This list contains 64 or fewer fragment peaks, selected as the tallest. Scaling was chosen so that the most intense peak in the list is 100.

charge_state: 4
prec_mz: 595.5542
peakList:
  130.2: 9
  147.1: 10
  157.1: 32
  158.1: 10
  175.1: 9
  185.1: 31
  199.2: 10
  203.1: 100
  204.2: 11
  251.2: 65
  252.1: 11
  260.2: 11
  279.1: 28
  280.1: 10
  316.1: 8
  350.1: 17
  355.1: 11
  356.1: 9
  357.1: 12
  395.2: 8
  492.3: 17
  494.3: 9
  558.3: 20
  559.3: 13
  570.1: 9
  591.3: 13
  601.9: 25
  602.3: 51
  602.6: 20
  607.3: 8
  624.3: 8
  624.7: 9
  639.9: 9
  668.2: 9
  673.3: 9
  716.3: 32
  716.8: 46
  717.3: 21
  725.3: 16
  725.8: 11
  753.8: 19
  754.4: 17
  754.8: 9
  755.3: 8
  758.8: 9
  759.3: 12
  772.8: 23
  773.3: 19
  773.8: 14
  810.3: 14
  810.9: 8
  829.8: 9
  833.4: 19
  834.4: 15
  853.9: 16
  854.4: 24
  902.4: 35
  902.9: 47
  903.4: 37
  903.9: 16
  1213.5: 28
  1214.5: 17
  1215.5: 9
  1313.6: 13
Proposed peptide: FMAILPSLGHVGEGHC(+57.02)DGQILK [almost certain, 99%]
Mods: carbamidomethylation on C16; Mass error: +0.1 ppm; Matched intensity: 37%; Bonds covered: 12 of 21; Species: Trichodesmium erythraeum; Neutral mass: 2378.188 Da
Peak annotations:
147.1 y1+
260.2 y2+
558.3 y5+
833.4 y7+
1213.5 y11+
607.3 y11++
725.3 y13++
753.8 y14++
810.3 y15++
902.9 y17++
602.3 y17+++
639.9 y18+++
279.1 b2+
350.1 b3+
716.3 y13-H2O++
251.2 a2+ or y4++
673.3 y6+ or b6+
853.9 y16++ or b16++
591.3 parent-H2O++++
1214.5 y11+ M+1

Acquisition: This one is from Trichodesmium erythraeum IMS101. Digest: trypsin. Acquisition was done on Orbitrap Fusion. MS2 resolution: low (0.5 m/z tolerance).